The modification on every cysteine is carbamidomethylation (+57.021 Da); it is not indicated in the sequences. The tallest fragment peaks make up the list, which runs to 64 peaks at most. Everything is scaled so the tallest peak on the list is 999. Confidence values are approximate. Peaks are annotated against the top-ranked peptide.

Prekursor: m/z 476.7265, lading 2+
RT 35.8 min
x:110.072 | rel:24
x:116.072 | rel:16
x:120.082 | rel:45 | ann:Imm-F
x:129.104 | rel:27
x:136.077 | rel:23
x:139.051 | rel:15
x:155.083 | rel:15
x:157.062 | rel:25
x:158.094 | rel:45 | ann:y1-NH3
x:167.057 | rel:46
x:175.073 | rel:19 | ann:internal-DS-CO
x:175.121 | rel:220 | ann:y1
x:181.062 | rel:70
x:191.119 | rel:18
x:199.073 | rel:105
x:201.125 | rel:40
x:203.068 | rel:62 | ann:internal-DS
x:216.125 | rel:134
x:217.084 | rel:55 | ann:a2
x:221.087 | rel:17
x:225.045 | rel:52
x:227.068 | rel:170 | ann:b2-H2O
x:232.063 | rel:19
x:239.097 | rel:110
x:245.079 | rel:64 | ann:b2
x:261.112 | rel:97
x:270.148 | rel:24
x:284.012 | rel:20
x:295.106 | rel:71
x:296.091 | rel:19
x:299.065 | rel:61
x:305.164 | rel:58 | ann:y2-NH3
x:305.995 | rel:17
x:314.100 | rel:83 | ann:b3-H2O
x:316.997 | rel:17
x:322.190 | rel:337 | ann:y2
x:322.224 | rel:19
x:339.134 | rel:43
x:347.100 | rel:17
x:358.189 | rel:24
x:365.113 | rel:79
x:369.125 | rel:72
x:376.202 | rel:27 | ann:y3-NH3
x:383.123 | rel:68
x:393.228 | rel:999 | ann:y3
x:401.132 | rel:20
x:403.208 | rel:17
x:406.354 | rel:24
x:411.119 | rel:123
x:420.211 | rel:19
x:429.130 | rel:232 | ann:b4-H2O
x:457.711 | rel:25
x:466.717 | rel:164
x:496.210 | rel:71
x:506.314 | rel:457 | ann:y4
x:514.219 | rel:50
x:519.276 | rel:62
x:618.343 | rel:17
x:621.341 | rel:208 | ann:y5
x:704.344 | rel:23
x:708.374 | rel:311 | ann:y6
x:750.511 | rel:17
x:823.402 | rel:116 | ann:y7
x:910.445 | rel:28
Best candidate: EDSDIAFR, secure
PTMs: none
Mass error: +9.1 ppm
Explained intensity: 63%
Bonds covered: 7 of 7

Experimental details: The specimen is from Homo sapiens. Fragmentation used: HCD.